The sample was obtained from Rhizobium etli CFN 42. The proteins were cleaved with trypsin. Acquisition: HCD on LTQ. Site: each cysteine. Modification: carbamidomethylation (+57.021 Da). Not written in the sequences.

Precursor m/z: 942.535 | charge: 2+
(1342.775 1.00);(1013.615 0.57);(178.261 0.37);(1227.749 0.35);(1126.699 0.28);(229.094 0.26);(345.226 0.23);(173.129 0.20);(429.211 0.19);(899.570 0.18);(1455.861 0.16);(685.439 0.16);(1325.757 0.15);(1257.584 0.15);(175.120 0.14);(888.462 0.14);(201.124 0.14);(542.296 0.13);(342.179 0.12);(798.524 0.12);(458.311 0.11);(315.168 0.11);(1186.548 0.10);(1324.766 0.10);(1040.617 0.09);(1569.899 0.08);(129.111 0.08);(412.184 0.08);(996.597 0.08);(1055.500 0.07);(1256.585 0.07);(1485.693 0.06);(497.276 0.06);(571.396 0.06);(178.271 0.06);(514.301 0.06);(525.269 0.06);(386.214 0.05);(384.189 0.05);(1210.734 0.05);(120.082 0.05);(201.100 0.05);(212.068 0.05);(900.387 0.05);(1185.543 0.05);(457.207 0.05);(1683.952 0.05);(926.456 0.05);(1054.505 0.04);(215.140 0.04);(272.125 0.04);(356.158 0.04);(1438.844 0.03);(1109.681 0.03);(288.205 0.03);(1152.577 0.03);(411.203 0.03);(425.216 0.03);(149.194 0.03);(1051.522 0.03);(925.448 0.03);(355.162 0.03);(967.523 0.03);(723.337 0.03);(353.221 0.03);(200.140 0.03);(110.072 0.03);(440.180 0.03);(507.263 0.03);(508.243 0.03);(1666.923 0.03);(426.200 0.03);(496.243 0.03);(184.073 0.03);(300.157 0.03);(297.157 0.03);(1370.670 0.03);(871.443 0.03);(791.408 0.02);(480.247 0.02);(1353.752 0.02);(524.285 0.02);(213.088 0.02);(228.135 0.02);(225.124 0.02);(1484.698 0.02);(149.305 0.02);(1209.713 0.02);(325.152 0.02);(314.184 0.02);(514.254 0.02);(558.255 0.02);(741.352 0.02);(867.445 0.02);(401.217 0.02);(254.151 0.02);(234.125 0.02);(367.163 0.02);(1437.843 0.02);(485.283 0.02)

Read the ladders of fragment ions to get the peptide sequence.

The precursor at m/z 942.535, charge 2+, has a neutral mass of 1883.055 Da.

Starting from water plus a proton (19.018), the y series reads from the C-terminus:
y1 175.120: +156.102 = R
y2 288.205: +113.085 = L/I
y3 345.226: +57.021 = G
y4 458.311: +113.085 = L/I
y5 571.396: +113.085 = L/I
y6 685.439: +114.043 = N
y7 798.524: +113.085 = L/I
y8 899.570: +101.046 = T
y9 1013.615: +114.045 = N
y10 1126.699: +113.084 = L/I
y11 1227.749: +101.050 = T
y12 1342.775: +115.026 = D
y13 1455.861: +113.086 = L/I
y14 1569.899: +114.038 = N
y15 1683.952: +114.053 = N
From the final y ion to the full peptide (MH+): 200.11 = maybe L/I + S, or T + V; order not shown

b series, read from the N-terminus, beginning at a proton (1.007):
b2 201.124: +200.117 = maybe L/I + S, or T + V; order not shown
b3 315.168: +114.044 = N
b4 429.211: +114.043 = N
b5 542.296: +113.085 = L/I

Combined: [200.117 Da]NNLDTLNTLNLLGLR. These steps give only the mass of each gap. Each L may be isoleucine.

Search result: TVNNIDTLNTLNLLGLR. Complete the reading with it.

Gap 200.117 -> TV (200.116)
The whole peptide comes to 1883.048 Da, against 1883.055 measured.

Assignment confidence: 99%
Ions assigned: a2 at 173.129, y1 at 175.120, int(NI-CO) at 200.140, int(NN-CO) at 201.100, b2 at 201.124, int(TL) at 215.140, int(NI) at 228.135, int(NN) at 229.094, y2 at 288.205, b3-H2O at 297.157, b3 at 315.168, int(NNI) at 342.179, y3 at 345.226, a4 at 401.217, b4-H2O at 411.203, b4-NH3 at 412.184, b4 at 429.211, int(NNID) at 457.207, y4 at 458.311, a5 at 514.301, b5-H2O at 524.285, b5-NH3 at 525.269, b5 at 542.296, y5 at 571.396, y6 at 685.439, b7-NH3 at 741.352, y7 at 798.524, y8 at 899.570, y9-NH3 at 996.597, y9 at 1013.615, y10-NH3 at 1109.681, y10 at 1126.699, y11 at 1227.749, y12-H2O at 1324.766, y12-NH3 at 1325.757, y12 at 1342.775, y13-H2O at 1437.843, y13-NH3 at 1438.844, y13 at 1455.861, y14 at 1569.899, y15-NH3 at 1666.923, y15 at 1683.952
Likely interfering peptide: ELGVDIAMECTGIFTAR/2 at m/z 941.96, with b3 at 300.157, b5 at 514.254, y9 at 1054.505, y10 at 1185.543, y11 at 1256.585, y13 at 1484.698